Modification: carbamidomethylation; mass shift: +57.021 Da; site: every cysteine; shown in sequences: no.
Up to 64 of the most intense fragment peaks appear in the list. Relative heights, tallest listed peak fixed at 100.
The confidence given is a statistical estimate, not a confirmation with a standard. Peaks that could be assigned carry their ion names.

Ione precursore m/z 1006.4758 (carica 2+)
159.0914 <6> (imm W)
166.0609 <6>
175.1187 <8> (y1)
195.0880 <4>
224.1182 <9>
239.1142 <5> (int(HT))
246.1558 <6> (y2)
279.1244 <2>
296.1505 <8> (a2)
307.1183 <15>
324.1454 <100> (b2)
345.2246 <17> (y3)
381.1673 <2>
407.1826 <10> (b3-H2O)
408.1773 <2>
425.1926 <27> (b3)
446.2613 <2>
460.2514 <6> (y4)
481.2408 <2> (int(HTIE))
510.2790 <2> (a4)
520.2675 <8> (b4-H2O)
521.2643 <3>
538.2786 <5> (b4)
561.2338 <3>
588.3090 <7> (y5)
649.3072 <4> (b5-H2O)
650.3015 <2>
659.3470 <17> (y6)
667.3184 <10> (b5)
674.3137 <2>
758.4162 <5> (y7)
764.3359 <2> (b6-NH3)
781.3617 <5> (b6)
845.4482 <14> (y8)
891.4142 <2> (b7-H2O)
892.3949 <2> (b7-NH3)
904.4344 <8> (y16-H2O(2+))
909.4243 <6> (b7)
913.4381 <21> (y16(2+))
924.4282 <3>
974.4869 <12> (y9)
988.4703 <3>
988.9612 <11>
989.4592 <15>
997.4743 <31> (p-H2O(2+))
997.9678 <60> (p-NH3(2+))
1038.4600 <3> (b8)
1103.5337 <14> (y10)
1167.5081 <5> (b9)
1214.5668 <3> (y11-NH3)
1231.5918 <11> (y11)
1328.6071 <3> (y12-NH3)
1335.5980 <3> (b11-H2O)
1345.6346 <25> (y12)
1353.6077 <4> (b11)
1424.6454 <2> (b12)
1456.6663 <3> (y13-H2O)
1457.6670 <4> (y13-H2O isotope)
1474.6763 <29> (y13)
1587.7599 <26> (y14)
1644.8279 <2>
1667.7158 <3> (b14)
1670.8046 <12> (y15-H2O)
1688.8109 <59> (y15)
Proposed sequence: WHTIENQEESVAQDVAR, probability 99%
Modified residues: none | Calculated mass: 2010.9395 Da | Precursor mass error: -1.2 ppm | Backbone bonds with an ion: 16 of 16 | Source protein: Carbonic anhydrase (EHO51_14265, A0A3G8MAF1) | Protein positions: 140-156

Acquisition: organism=Methylocystis hydrogenophila. Sample conditions: strain: SC2; material: cells. Digestion of the proteins employed trypsin. The instrument used was Q Exactive.